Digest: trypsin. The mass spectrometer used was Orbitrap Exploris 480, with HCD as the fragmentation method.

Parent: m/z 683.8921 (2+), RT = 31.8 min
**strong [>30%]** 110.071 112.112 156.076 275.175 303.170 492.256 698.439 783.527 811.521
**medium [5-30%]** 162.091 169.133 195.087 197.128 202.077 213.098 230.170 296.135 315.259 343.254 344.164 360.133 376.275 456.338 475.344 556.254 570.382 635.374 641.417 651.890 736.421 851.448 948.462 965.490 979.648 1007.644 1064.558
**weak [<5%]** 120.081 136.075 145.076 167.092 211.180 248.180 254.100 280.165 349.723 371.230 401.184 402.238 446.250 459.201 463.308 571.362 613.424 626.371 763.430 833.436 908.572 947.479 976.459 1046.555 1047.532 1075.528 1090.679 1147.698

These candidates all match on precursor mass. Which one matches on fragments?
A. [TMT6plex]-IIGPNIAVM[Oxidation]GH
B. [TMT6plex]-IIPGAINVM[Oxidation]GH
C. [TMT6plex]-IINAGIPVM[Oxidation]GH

C = [TMT6plex]-IINAGIPVM[Oxidation]GH. Matches (b and y ions) = 8 for A, 8 for B and 13 for C.

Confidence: confident, 99%
What each peak is: 156.076 -> y1 | 213.098 -> y2 | 360.133 -> y3 | 459.201 -> y4 | 556.254 -> y5 | 343.254 -> b1 | 456.338 -> b2 | 570.382 -> b3 | 641.417 -> b4 | 698.439 -> b5 | 811.521 -> b6 | 908.572 -> b7 | 1007.644 -> b8 | 195.087 -> y2-H2O | 296.135 -> y3-CH4SO | 492.256 -> y5-CH4SO | 1090.679 -> b9-CH4SO | 1147.698 -> b10-CH4SO | 315.259 -> a1 | 613.424 -> a4 | 783.527 -> a6 | 979.648 -> a8 | 651.890 -> p-CH4SO²⁺ | 344.164 -> int(PVM[Oxidation]) | 401.184 -> int(PVM[Oxidation]G) | 110.071 -> imm(H) | 230.170 -> tag ion